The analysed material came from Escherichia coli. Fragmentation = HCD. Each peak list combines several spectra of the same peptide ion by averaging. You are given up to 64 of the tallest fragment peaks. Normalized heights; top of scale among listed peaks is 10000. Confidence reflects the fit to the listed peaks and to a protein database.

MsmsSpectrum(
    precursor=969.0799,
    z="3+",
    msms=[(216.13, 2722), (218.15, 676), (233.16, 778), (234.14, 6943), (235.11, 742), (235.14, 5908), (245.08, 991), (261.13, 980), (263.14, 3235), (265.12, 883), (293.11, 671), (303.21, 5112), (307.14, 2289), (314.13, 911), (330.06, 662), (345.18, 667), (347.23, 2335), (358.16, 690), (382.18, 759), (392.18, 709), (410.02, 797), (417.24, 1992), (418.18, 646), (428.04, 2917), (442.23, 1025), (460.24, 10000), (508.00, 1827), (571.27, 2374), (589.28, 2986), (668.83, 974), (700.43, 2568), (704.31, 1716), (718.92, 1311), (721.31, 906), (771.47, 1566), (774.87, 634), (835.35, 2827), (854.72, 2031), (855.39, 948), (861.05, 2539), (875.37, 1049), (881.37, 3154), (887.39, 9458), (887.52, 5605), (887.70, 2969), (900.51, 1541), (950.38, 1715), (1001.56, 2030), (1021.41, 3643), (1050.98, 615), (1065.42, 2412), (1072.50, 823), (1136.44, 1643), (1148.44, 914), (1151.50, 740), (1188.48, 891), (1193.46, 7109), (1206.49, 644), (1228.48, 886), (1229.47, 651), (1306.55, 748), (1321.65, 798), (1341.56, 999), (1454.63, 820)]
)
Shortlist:
  GLKDT[+79.9663]SKQTVY[+79.9663]AFLGDGEMDEPESK | 25%
  GLKDTS[+79.9663]KQTVY[+79.9663]AFLGDGEMDEPESK | 20%
  GLKDTSKQT[+79.9663]VY[+79.9663]AFLGDGEMDEPESK | 15%
  GLKDT[+79.9663]S[+79.9663]KQTVYAFLGDGEMDEPESK | 10%
  something else | 30%
Annotation, taking the likeliest candidate:
  216.13 y2-18
  234.14 y2
  314.13 internal PES
  345.18 y3-18
  418.18 y7^2+
  442.23 y4-18
  460.24 y4
  571.27 y5-18
  589.28 y5
  704.31 y6
  835.35 y7
  1021.41 y9
  1136.44 y10
  1193.46 y11
  1306.55 y12